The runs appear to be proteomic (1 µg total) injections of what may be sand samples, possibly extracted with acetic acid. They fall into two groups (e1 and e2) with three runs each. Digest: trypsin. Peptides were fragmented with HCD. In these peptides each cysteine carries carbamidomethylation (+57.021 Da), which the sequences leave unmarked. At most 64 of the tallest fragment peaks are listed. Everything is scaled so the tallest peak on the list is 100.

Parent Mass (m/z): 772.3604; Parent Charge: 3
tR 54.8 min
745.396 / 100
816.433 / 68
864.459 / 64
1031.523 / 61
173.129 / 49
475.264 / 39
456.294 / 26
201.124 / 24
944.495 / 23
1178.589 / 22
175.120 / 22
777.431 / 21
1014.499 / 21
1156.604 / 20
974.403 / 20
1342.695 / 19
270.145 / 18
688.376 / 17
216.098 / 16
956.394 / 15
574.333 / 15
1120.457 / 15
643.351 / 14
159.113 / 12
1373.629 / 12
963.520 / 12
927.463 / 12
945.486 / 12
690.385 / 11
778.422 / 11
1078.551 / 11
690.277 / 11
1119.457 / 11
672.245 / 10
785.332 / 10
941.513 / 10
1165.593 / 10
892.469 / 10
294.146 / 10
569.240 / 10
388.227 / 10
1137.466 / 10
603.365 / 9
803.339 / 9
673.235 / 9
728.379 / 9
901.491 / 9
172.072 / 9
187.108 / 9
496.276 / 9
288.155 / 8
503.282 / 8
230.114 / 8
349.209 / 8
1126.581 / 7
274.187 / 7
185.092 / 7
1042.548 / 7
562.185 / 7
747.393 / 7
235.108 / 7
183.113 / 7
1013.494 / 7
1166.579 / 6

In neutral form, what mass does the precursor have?
A neutral mass of 2314.059 Da follows from (m/z − 1.00728) × 3.

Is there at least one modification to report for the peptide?
No, none to report.

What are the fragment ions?
159.11,VS-CO internal
172.07,GN internal
175.12,y1+
187.11,VS internal
216.10,SQ internal
230.11,b2+
235.11,FS internal
274.19,y2+
388.23,y3+
475.26,y4+
574.33,y5+
672.25,b6-H2O+
673.24,b6-NH3+
688.38,y6+
728.38,y7-NH3+
745.40,y7+
785.33,b7-H2O+
803.34,b7+
816.43,y8+
927.46,y9-NH3+
944.50,y9+
956.39,b9-H2O+
974.40,b9+
1014.50,y10-NH3+
1031.52,y10+
1119.46,b10-H2O+
1120.46,b10-NH3+
1137.47,b10+
1178.59,y11+

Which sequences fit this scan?
QTTEDDLGNYFSQAGNVSNVR
How sure: secure, 99%